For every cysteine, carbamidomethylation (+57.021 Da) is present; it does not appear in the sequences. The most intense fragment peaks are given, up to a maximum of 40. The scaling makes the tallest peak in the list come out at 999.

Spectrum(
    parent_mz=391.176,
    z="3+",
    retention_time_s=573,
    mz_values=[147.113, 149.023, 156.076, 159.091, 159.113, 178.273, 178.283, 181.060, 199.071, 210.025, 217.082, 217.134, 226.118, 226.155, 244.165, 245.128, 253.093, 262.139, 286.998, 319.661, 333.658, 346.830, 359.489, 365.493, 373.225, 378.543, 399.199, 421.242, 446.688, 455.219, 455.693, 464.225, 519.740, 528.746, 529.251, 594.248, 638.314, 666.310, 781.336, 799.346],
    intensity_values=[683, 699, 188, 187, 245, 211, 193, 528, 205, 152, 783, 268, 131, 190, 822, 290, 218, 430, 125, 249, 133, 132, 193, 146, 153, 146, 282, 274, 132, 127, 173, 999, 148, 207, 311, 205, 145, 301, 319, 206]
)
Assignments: y1 at 147.113; y2 at 262.139; y3 at 399.199; y7 2+ at 464.225; y8 2+ at 528.746; b7 2+ at 455.693; y7-H2O 2+ at 455.219; y8-H2O 2+ at 519.740; b7-H2O 2+ at 446.688; a2 at 217.082; int(EGRW) at 529.251; imm W at 159.091
Peptide: DEGRWEHDK (99%)
Monoisotopic mass: 1170.5054 Da
Intensity explained: 39%
Backbone bonds with an ion: 5 of 8
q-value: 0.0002
Measured neutral mass: 1170.506 Da
Residues the ladder does not order: G3-E6

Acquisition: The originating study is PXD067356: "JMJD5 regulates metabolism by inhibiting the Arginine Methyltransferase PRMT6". The study covers Homo sapiens and Mus musculus. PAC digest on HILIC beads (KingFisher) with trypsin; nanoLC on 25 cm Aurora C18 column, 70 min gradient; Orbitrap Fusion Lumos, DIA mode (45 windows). Recorded for this sample: genotype: JMJD5 wild type. The enzyme used for digestion was trypsin. For these measurements the instrument was Orbitrap Fusion Lumos and fragmentation was done by HCD.